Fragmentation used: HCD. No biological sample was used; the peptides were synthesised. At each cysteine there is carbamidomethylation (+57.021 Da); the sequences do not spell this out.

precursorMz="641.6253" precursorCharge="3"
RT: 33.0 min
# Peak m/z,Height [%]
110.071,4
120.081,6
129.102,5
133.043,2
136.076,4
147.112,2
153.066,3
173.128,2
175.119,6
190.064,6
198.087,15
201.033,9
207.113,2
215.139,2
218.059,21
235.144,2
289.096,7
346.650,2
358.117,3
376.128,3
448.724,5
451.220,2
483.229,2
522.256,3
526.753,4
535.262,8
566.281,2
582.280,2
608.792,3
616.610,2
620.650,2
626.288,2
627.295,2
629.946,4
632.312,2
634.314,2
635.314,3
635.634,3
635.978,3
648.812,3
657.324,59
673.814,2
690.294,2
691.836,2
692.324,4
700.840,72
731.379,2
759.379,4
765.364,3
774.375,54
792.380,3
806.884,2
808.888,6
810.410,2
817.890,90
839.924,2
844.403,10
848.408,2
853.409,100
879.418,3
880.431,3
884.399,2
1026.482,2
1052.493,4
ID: GCASFSPFPAPRCPSER
ID confidence: 99%
Modified residues: only the fixed ones; Molecular formula: C82H123N25O25S2; Theoretical neutral mass: 1921.8563 Da; Explained intensity: 81%; Bonds covered: 9 of 16; Observed mass: 1921.854 Da
Assignments: 120.08 = imm. F | 133.04 = imm. C(cam) | 175.12 = y1 | 190.06 = a2 | 218.06 = b2 | 289.10 = b3 | 358.12 = b4-H2O | 376.13 = b4 | 451.22 = y7 2+ | 526.75 = y9-NH3 2+ | 535.26 = y9 2+ | 582.28 = int. PAPRC | 608.79 = y10 2+ | 648.81 = y11-NH3 2+ | 657.32 = y11 2+ | 691.84 = y12-H2O 2+ | 692.32 = y12-NH3 2+ | 700.84 = y12 2+ | 765.36 = y13-H2O 2+ | 774.38 = y13 2+ | 808.89 = y14-H2O 2+ | 817.89 = y14 2+ | 844.40 = y15-H2O 2+ | 853.41 = y15 2+ | 884.40 = y7-NH3 | 1052.49 = y9-NH3